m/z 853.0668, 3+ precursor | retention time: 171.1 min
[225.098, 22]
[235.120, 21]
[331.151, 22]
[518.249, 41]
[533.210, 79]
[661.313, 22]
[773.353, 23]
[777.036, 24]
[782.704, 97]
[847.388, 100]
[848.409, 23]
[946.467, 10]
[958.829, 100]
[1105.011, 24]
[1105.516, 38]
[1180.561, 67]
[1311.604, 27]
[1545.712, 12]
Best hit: NPHSFINTTPHMSFVWGDDNIK 90%
Molecular formula: C115H165N31O34S | Monoisotopic mass: 2556.1856 Da | Precursor mass error: -2.7 ppm | Explained intensity: 64% | Bonds covered: 8 of 21 | Residues the ladder does not order: N1-P2, S4-T9, P10-H11, S13-F14, G17-K22
Fragment ions:
225.098,internal HS
235.120,internal PH
331.151,b3-H2O
661.313,y6
773.353,y13 2+
782.704,y20 3+
847.388,y7
946.467,y8
1105.011,y19 2+
1105.516,y19 2+ M+1
1180.561,y10
1311.604,y11
1545.712,y13

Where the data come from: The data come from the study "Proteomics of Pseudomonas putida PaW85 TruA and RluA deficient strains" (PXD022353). The analysed material came from Pseudomonas putida KT2440. Conditions of this sample: strain: PaW85 (KT2440 isogenic); material: whole cells; genotype: truA deletion; medium: M9 glucose + casamino acids; time: mid-log phase. Protein digestion was performed with trypsin. Spectrometer: LTQ Orbitrap XL.